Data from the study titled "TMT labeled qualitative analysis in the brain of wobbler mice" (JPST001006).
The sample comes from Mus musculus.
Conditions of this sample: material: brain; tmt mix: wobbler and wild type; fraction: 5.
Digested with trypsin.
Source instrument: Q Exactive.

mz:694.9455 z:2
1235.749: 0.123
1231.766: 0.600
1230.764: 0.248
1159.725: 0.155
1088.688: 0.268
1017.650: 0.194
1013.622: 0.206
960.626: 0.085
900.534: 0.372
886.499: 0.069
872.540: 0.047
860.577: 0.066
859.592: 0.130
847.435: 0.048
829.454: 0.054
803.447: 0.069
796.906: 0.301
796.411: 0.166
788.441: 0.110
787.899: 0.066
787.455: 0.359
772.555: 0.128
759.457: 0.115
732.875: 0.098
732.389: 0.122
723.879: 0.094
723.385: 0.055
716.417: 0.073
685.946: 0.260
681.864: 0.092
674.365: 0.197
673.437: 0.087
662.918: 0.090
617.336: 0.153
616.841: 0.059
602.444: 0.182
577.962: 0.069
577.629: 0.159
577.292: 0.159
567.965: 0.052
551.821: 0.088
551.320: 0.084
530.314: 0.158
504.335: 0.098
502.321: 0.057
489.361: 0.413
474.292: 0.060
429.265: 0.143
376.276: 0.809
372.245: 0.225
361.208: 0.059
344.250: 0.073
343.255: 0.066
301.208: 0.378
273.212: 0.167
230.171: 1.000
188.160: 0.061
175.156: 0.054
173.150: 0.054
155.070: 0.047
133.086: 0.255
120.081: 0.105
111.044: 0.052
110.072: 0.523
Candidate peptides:
* [TMT6plex]-AAGTSGLILK[TMT6plex] (prob. 0.99)
PTMs: a TMT 6/10/11-plex tag on the N-terminus and a TMT 6/10/11-plex tag on K10 | Mass error: -2.9 ppm | Explained intensity: 54% | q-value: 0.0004 | From protein: Inositol-trisphosphate 3-kinase A (Itpka, Q8R071) | Protein's organism: Mus musculus | Measured neutral mass: 1387.876 Da
Peak assignments: tag ion 230.171, a1 273.212, b1 301.208, a2 344.250, b2 372.245, y1 376.276, b3 429.265, y2 489.361, a4 502.321, b4 530.314, y3 602.444, b6 674.365, precursor-H2O++ 685.946, a7 759.457, y5 772.555, b7 787.455, y6 859.592, a8 872.540, b8 900.534, y7 960.626, b9 1013.622, y8 1017.650, y9 1088.688